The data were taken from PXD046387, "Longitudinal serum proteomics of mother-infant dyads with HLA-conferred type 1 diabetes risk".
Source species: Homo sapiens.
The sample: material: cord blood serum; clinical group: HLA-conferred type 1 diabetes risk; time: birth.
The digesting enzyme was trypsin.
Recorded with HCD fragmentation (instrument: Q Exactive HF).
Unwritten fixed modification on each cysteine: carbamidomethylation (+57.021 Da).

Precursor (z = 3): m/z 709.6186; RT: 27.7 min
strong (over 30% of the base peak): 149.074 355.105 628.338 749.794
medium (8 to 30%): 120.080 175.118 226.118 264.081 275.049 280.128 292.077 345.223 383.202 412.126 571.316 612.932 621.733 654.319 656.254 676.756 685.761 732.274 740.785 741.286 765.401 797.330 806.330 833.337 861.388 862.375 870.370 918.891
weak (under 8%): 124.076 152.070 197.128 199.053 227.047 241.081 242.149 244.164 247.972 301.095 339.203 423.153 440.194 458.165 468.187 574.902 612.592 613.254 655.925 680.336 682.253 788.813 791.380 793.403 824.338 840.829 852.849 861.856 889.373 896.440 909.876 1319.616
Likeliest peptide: MCPQLQQYEMHGPEGLR, carrying an iron(III) ion in place of three protons (+52.911 Da) at an undetermined site - low, 40%; alternatively anything else - low, 60%
Observed mass: 2125.834 Da
Fragment assignments: y1 at 175.118; a2 at 264.081; b2 at 292.077; int(PQL) at 339.203; y3 at 345.223; y7^2 at 383.202; y5 at 571.316; y15^3 at 612.592; y6 at 628.338; y7 at 765.401; y8 at 896.440; y15-17^2 at 909.876